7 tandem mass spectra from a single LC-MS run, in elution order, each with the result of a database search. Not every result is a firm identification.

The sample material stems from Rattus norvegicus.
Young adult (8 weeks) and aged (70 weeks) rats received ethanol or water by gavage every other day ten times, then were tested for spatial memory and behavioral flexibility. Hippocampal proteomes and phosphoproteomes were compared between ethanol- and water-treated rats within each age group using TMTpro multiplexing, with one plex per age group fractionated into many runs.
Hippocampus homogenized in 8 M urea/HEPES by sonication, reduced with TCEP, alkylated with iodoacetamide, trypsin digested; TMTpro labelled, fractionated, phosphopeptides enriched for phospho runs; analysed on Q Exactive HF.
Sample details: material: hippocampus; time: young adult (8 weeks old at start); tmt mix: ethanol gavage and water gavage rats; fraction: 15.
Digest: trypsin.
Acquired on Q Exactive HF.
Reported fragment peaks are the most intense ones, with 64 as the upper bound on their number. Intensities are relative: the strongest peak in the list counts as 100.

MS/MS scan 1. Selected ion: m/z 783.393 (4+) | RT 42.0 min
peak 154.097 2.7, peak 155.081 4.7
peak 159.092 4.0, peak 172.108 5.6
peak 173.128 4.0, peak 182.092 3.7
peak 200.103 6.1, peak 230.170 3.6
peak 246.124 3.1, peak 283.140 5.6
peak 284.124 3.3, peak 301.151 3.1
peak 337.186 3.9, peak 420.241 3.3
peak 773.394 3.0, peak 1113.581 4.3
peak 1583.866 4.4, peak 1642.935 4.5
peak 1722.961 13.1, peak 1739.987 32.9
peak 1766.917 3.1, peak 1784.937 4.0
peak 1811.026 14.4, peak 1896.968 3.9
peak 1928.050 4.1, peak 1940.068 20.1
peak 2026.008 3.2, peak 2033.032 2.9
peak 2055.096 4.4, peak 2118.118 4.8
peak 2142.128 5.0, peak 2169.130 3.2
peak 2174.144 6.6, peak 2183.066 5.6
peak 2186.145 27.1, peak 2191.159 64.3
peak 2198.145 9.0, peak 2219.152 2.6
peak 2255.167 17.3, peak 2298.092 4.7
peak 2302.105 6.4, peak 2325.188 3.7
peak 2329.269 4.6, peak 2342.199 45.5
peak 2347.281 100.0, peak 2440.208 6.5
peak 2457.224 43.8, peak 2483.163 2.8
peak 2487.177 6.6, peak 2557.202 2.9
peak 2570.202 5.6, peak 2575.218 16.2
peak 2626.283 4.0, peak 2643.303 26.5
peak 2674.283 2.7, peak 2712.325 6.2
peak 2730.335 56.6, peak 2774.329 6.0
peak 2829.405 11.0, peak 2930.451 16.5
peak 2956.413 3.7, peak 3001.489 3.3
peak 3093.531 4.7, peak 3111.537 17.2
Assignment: QATVSWDSGGSDEAPPK[+304.2071]PSRPGYPSPR
Probability correct: 0.90
Species: Rattus norvegicus
Residues the ladder does not order: Q1-A2, V4-G10, P16-K17, P18-R20, P21-R27
Fragment annotation:
m/z 159.092: imm W
m/z 172.108: a2
m/z 182.092: b2-H2O
m/z 200.103: b2
m/z 283.140: b3-H2O
m/z 284.124: b3-NH3
m/z 301.151: b3
m/z 773.394: y7
m/z 1113.581: y10
m/z 1642.935: y12
m/z 1722.961: y13-NH3
m/z 1739.987: y13
m/z 1811.026: y14
m/z 1940.068: y15
m/z 2055.096: y16
m/z 2142.128: y17
m/z 2325.188: y20-H2O
m/z 2440.208: y21-H2O
m/z 2626.283: y22-H2O

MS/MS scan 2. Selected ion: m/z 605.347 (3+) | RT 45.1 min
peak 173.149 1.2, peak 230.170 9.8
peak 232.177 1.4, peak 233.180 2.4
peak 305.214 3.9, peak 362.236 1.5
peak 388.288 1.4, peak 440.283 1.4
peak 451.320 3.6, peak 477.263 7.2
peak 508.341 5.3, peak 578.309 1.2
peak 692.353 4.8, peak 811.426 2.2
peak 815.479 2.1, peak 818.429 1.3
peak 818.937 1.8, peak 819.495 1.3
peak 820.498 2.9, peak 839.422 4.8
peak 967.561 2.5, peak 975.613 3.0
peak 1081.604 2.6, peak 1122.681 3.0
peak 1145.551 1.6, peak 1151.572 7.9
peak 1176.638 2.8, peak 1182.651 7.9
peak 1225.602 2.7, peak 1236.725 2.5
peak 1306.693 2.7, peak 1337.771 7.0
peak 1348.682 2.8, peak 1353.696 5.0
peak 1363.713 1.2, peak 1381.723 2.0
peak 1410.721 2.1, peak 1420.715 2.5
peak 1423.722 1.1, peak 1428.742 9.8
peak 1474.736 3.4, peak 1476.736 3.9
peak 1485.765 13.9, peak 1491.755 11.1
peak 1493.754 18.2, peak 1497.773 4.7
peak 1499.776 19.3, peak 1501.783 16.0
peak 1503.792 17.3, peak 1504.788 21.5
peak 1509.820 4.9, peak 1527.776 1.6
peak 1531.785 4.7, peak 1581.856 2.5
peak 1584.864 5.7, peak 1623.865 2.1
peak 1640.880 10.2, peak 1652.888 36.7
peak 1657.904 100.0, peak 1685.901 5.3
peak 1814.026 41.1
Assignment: [+304.2071]-GDVEM[+15.9949]K[+304.2071]GK[+304.2071] plus a sodium ion in place of a proton (+21.982 Da), site not determined
Probability correct: 0.35
Fragment annotation:
m/z 305.214: whole tag
m/z 362.236: b1
m/z 451.320: y1
m/z 477.263: b2
m/z 508.341: y2
m/z 1306.693: b6
m/z 1337.771: y6
m/z 1363.713: b7
m/z 1814.026: prec

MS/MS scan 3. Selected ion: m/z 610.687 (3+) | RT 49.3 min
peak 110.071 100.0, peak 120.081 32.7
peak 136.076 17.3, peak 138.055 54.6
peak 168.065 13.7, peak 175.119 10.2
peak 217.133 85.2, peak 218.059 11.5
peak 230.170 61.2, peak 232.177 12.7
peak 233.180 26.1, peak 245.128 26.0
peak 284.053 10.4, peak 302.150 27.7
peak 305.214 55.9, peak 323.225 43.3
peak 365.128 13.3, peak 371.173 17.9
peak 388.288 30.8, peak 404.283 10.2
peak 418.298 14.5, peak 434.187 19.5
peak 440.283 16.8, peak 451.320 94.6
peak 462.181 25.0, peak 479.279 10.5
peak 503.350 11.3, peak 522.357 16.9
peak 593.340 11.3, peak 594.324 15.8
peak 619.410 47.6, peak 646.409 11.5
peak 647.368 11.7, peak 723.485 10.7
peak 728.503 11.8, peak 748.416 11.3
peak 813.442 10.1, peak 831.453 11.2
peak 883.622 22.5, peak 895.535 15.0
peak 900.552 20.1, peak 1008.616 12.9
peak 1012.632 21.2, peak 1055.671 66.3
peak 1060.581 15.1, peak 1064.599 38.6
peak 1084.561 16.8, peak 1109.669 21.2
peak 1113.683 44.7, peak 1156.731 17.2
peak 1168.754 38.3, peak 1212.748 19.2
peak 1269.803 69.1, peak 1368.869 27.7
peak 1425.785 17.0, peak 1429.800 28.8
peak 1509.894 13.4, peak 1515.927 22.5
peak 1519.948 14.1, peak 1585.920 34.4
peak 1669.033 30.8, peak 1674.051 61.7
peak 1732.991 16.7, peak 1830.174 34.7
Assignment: PFGC[+57.0215]VTLGDK[+304.2071]K[+304.2071]
Probability correct: 0.99
Residues the ladder does not order: G8-D9
Fragment annotation:
m/z 120.081: imm F
m/z 217.133: a2
m/z 245.128: b2
m/z 302.150: b3
m/z 305.214: whole tag
m/z 365.128: int FGC[+57.0215]
m/z 434.187: a4
m/z 451.320: y1
m/z 462.181: b4
m/z 883.622: y2
m/z 1055.671: y4
m/z 1168.754: y5
m/z 1269.803: y6
m/z 1368.869: y7
m/z 1585.920: y9
m/z 1732.991: y10

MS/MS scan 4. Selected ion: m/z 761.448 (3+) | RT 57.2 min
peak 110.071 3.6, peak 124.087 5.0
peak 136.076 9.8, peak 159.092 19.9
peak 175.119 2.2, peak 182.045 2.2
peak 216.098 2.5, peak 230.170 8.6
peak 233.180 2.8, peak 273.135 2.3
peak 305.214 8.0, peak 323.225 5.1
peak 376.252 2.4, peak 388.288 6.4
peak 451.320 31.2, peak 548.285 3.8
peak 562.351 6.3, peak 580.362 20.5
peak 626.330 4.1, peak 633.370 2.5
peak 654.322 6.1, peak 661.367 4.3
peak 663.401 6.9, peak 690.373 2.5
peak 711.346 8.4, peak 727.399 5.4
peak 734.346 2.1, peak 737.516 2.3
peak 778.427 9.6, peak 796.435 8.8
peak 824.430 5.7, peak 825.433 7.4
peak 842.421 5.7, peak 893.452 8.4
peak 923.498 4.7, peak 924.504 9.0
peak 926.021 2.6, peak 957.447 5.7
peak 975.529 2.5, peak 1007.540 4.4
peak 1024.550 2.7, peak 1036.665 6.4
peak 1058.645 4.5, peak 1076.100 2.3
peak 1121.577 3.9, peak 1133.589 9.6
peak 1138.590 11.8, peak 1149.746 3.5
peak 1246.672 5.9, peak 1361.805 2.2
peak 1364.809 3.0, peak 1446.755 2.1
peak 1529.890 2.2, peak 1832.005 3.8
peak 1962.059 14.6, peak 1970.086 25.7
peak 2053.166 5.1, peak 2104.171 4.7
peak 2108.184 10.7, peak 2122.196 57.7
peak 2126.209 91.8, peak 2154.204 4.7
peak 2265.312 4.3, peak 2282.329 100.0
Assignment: not identified

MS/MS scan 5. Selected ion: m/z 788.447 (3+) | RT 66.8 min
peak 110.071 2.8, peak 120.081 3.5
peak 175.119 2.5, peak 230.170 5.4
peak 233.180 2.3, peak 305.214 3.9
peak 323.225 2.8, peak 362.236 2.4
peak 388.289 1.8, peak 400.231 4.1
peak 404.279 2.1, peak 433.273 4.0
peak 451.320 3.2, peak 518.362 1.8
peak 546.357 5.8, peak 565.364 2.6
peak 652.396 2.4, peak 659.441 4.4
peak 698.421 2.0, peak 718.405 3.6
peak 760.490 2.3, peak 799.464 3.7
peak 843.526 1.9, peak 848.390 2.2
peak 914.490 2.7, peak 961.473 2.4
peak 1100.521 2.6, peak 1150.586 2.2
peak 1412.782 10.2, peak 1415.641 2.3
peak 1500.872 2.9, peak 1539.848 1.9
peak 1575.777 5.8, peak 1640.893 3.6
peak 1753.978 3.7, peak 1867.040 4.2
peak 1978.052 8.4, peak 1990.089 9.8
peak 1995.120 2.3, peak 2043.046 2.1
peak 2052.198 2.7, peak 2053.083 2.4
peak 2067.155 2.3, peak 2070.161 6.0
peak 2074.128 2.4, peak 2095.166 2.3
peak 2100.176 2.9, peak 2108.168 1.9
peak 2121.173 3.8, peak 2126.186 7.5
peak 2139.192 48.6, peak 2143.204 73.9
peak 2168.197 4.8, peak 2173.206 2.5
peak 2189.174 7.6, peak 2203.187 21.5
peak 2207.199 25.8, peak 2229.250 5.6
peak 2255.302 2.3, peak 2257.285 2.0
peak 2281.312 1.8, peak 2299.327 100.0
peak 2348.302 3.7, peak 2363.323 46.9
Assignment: [+304.2071]-GAILTTM[+15.9949]LATRN[+0.9840]FSGGK[+304.2071]
Probability correct: 0.90
Species: Rattus norvegicus
Residues the ladder does not order: T6-R11
Fragment annotation:
m/z 120.081: imm F
m/z 305.214: whole tag
m/z 362.236: b1
m/z 433.273: b2
m/z 451.320: y1
m/z 518.362: a3
m/z 546.357: b3
m/z 565.364: y3
m/z 652.396: y4
m/z 659.441: b4
m/z 760.490: b5
m/z 799.464: y5
m/z 843.526: b6-H2O
m/z 914.490: y6
m/z 1500.872: b12-CH4SO
m/z 1539.848: y12-CH4SO
m/z 1640.893: y13-CH4SO
m/z 1753.978: y14-CH4SO
m/z 2363.323: prec

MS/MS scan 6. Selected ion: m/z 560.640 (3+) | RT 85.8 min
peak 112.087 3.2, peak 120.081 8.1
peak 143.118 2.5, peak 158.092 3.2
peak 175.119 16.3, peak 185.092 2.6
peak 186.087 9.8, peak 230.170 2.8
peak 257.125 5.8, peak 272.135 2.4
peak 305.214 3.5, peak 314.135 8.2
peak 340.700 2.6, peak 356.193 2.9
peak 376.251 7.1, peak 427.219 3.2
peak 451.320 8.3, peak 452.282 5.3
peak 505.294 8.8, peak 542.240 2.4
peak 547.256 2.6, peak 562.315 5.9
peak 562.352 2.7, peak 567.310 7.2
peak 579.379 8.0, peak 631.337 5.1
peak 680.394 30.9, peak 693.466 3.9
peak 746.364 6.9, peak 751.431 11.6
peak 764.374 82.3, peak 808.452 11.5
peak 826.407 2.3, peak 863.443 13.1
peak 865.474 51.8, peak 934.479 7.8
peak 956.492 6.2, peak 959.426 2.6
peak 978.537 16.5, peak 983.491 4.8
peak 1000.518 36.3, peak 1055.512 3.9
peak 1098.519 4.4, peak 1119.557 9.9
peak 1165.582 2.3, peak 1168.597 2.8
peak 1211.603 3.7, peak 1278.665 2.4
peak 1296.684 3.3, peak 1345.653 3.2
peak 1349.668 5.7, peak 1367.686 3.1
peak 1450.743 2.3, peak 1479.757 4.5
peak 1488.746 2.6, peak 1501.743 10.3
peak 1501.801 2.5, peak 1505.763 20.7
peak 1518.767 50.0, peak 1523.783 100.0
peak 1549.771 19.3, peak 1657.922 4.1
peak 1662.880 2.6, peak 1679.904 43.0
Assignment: not identified

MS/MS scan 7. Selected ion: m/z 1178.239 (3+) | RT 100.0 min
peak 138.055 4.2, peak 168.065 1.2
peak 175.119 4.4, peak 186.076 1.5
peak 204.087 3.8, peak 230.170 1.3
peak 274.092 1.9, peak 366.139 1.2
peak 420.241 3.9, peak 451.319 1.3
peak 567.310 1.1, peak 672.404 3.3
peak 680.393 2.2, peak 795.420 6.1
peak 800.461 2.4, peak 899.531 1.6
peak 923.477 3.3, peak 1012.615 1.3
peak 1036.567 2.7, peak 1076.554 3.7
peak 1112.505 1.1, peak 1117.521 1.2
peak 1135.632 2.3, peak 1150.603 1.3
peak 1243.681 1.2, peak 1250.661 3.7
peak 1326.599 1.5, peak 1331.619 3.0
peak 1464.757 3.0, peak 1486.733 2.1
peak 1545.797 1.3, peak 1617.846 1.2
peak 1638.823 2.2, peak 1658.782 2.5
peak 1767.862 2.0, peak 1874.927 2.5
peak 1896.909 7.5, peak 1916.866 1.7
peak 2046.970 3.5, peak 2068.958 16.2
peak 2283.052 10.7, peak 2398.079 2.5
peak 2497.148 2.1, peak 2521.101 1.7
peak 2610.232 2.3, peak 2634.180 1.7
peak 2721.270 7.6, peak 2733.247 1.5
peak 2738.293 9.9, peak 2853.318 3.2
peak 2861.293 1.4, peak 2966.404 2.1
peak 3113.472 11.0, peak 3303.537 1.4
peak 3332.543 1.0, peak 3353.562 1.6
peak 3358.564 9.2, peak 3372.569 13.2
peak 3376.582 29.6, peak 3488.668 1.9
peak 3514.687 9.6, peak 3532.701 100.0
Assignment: [+304.2071]-DFLDQLVDVDGDEEAGGSTC[+57.0215]ALVQPSTIVR, carrying a sodium ion in place of a proton (+21.982 Da) at an undetermined site
Probability correct: 0.90
Species: Rattus norvegicus
Fragment annotation:
m/z 175.119: y1
m/z 420.241: b1
m/z 567.310: b2
m/z 672.404: y6
m/z 680.393: b3
m/z 795.420: b4
m/z 800.461: y7
m/z 899.531: y8
m/z 923.477: b5
m/z 1012.615: y9
m/z 1036.567: b6
m/z 1135.632: b7
m/z 1243.681: y11
m/z 1250.661: b8
m/z 1464.757: b10
m/z 1545.797: y15
m/z 1896.909: y18
m/z 1916.866: b14
m/z 2068.958: y20
m/z 2283.052: y22
m/z 2398.079: y23
m/z 2497.148: y24
m/z 2521.101: b21
m/z 2610.232: y25
m/z 2634.180: b22
m/z 2721.270: y26-NH3
m/z 2733.247: b23
m/z 2738.293: y26
m/z 2853.318: y27
m/z 2861.293: b24
m/z 2966.404: y28
m/z 3113.472: y29
m/z 3358.564: b29
m/z 3532.701: prec